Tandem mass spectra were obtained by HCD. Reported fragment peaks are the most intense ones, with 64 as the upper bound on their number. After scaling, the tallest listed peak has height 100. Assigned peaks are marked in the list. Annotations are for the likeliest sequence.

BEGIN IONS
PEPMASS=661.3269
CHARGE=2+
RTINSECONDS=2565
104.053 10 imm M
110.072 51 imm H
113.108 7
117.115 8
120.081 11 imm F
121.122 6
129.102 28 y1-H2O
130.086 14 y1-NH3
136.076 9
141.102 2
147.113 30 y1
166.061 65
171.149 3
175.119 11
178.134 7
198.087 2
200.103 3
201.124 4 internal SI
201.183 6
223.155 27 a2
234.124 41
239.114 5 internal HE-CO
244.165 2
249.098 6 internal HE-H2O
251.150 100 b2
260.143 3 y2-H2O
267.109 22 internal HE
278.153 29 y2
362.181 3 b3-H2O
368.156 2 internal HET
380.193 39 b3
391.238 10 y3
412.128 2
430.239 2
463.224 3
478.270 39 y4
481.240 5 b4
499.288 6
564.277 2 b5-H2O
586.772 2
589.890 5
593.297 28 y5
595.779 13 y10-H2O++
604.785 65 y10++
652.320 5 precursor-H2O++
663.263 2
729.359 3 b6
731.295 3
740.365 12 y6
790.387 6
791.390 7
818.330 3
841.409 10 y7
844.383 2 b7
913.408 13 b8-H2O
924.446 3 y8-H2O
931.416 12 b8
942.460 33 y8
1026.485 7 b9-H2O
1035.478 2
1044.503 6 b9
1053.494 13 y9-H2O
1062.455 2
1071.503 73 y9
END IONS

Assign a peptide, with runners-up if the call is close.
IHETTFN(+0.98)SIMK
Match confidence: 99%

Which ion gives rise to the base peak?
m/z 251.150, ion b2, the first 2 residues (IH), charge 1+.